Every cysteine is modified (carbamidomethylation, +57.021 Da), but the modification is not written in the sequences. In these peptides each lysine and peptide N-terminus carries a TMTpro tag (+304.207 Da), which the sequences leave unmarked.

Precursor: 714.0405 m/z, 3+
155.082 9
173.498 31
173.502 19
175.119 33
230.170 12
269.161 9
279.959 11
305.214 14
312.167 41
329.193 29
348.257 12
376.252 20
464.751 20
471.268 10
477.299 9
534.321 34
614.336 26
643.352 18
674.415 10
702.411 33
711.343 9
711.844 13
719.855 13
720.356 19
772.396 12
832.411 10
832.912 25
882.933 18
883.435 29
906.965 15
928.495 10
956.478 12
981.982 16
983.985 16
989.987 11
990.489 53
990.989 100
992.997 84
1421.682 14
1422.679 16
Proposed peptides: {"ATGPAPGPSGDRETAAAPGR": "almost certain, 99%"}
PTMs: only the fixed ones | Formula: C83[13C]7H147N27[15N]2O31 | Theoretical neutral mass: 2139.0993 Da | Mass error: +0.2 ppm | Intensity explained: 50% | Bond coverage: 10 of 19 | Species: Rattus norvegicus
Peak identities: 175.119: y1, 305.214: intact tag, 312.167: y3-NH3, 329.193: y3, 348.257: a1, 376.252: b1, 464.751: y9++, 471.268: y5, 477.299: b2, 534.321: b3, 643.352: y7, 674.415: a5, 702.411: b5, 711.343: y15-NH3++, 711.844: y15-NH3++ M+1, 719.855: y15++, 720.356: y15++ M+1, 772.396: y8, 832.411: y18++, 882.933: y19++, 883.435: y19++ M+1, 928.495: y9, 1421.682: y15-NH3, 1422.679: y15-NH3 M+1

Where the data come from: Sample origin: Rattus norvegicus. Conditions of this sample: material: whole brain. Proteins were subjected to digestion with trypsin. Instrument and fragmentation method: Orbitrap Fusion, HCD.